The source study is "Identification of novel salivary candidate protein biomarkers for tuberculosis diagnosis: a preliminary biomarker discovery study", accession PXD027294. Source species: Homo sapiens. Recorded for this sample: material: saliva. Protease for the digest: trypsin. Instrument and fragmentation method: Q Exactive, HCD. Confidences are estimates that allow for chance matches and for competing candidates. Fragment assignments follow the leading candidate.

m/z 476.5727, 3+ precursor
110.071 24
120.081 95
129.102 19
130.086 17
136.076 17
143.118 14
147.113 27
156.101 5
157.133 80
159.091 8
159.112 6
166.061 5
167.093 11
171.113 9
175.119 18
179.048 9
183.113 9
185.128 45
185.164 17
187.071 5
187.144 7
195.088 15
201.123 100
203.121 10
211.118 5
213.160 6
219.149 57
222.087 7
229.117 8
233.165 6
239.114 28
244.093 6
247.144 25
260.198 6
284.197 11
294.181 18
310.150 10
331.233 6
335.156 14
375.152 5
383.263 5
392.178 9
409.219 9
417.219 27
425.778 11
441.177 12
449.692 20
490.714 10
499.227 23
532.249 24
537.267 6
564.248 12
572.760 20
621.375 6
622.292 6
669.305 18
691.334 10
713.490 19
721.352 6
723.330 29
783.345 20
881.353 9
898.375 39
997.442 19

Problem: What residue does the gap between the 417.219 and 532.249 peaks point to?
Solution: The residue mass of aspartate (D) is 115.027, which matches the gap of 115.030.

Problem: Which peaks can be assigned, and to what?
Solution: 175.119 = y1; 417.219 = y3; 532.249 = y4; 669.305 = y5; 335.156 = y5++; 783.345 = y6; 392.178 = y6++; 898.375 = y7; 449.692 = y7++; 997.442 = y8; 499.227 = y8++; 572.760 = y9++; 622.292 = y10++; 185.128 = b2; 284.197 = b3; 881.353 = y7-NH3; 441.177 = y7-NH3++; 490.714 = y8-NH3++; 564.248 = y9-NH3++; 157.133 = a2; 185.164 = internal LV-CO; 213.160 = internal LV; 219.149 = internal VF-CO; 247.144 = internal VF; 110.071 = Imm-H; 120.081 = Imm-F

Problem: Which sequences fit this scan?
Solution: ALVFVDNHDNQR
ID confidence: 99%
Not ruled out: n/a
Probably co-isolated: THAVLVALK, charge 2, m/z 476.30; its peaks: 147.113 = y1; 239.114 = b2; 260.198 = y2; 310.150 = b3; 331.233 = y3; 409.219 = b4; 621.375 = b6; 713.490 = y7